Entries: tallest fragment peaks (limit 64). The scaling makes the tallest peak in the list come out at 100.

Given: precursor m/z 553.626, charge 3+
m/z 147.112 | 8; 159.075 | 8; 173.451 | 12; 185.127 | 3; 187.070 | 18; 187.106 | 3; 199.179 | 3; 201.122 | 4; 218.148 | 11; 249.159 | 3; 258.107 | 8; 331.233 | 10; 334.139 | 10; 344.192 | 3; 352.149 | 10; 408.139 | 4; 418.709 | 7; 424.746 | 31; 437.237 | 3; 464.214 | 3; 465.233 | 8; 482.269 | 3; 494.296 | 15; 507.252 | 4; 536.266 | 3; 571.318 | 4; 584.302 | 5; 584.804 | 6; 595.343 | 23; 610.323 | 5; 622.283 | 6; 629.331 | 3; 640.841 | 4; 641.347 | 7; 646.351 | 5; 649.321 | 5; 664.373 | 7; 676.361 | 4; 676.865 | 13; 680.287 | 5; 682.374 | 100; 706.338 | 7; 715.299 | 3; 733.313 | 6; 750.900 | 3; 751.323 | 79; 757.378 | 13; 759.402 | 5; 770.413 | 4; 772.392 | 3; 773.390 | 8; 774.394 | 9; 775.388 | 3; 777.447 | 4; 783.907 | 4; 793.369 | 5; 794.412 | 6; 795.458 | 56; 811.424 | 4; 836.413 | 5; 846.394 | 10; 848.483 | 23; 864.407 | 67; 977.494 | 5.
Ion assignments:
147.112: y(1)
218.148: y(2)
331.233: y(3)
494.296: y(4)
595.343: y(5)
682.374: y(6)
795.458: y(7)
750.900: y(13)++
794.412: y(14)++
159.075: b(2)
344.192: b(4)
507.252: b(5)
622.283: b(6)
751.323: b(7)
864.407: b(8)
977.494: b(9)
201.122: y(2)-NH3
777.447: y(7)-H2O
733.313: b(7)-H2O
846.394: b(8)-H2O
836.413: a(8)
185.127: internal-IA
334.139: internal-STY-H2O
352.149: internal-STY
408.139: internal-YDE
464.214: internal-GKYD
465.233: internal-LSTY
Match: ASGKYDEILSTYIAK (confidence 0.99)
Chemical formula: C75H119N17O25; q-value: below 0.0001; Protein's organism: Enterocloster hominis; Stretches of unproven order: G3-K4

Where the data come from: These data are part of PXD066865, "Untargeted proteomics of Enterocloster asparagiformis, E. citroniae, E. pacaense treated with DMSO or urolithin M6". Experimental condition: material: cell lysate; treatment: vehicle (DMSO); time: 4 h. Digestion: trypsin. Spectrometer: Orbitrap Fusion.